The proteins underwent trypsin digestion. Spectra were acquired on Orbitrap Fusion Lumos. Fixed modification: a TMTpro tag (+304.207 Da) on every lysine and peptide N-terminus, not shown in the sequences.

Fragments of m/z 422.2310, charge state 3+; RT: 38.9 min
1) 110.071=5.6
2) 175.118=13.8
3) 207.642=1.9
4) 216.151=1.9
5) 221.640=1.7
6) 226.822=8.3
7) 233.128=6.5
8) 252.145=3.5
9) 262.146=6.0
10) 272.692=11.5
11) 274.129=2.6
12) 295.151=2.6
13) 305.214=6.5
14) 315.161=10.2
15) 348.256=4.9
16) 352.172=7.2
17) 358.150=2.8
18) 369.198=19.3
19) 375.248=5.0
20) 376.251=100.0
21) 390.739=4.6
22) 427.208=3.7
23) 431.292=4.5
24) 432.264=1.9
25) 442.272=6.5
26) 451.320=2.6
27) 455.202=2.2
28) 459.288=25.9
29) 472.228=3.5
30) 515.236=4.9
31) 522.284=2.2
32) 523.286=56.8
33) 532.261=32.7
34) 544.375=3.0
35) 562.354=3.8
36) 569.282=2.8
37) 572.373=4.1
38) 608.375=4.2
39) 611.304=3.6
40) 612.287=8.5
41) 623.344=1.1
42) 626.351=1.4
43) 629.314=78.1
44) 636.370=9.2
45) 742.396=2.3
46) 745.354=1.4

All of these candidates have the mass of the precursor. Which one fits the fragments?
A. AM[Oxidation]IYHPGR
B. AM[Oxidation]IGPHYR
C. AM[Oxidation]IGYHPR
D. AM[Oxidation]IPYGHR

Option D. Matching b and y ions: 7 for A, 7 for B, 7 for C and 9 for D.

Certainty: 99%
Peak labels:
* 175.118 = y1
* 369.198 = y3
* 532.261 = y4
* 629.314 = y5
* 315.161 = y5++
* 742.396 = y6
* 376.251 = b1
* 523.286 = b2
* 636.370 = b3
* 295.151 = y2-NH3
* 352.172 = y3-NH3
* 515.236 = y4-NH3
* 612.287 = y5-NH3
* 459.288 = b2-CH4SO
* 572.373 = b3-CH4SO
* 348.256 = a1
* 608.375 = a3
* 358.150 = internal YGH
* 455.202 = internal PYGH
* 110.071 = immonium H
* 305.214 = whole tag